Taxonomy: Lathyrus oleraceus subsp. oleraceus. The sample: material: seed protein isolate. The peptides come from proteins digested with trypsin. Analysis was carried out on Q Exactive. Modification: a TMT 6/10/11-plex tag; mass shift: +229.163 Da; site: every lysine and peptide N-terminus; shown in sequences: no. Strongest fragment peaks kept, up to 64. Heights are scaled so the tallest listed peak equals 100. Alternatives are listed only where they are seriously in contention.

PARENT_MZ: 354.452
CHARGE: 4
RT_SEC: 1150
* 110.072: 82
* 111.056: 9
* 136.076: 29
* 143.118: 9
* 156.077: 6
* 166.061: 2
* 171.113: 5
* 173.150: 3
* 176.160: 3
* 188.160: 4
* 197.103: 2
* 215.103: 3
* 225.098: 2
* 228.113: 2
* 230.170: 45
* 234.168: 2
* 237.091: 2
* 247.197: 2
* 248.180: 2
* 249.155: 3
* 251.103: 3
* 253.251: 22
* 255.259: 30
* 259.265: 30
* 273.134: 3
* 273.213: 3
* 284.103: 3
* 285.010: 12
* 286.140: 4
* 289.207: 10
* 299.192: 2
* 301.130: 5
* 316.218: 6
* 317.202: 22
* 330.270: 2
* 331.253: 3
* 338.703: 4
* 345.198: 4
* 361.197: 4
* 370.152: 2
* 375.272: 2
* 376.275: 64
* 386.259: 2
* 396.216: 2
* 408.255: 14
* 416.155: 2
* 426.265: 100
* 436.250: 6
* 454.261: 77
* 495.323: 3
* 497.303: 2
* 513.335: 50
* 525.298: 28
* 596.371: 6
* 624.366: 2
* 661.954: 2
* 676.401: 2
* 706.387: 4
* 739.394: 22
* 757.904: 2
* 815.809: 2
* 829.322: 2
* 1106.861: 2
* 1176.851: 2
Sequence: SHAVDYHK, probability 99%
Mods: only the fixed ones
Molecular formula: C58[13C]8H101N15[15N]2O17
Intensity explained: 75%
Cleavages seen: 7 of 7
Taxon: Pisum sativum
Neutral mass: 1413.779 Da
Stretches of unproven order: none
Annotated peaks: a2+ (426.265) | imm(H) (110.072) | b2+ (454.261) | y1+ (376.275) | y2+ (513.335) | cleaved tag (230.170) | imm(Y) (136.076) | b3+ (525.298) | b1+ (317.202) | b5+ (739.394) | a1+ (289.207) | int AV-CO (143.118) | a4+ (596.371) | b2-H2O+ (436.250) | int YH (301.130) | int AV (171.113) | y3++ (338.703) | b5-H2O++ (361.197) | int AVD (286.140) | y2-H2O+ (495.323) | int YH-CO (273.134) | int VD (215.103) | y4++ (396.216) | b4+ (624.366) | a3+ (497.303) | y3+ (676.401) | int DYH (416.155)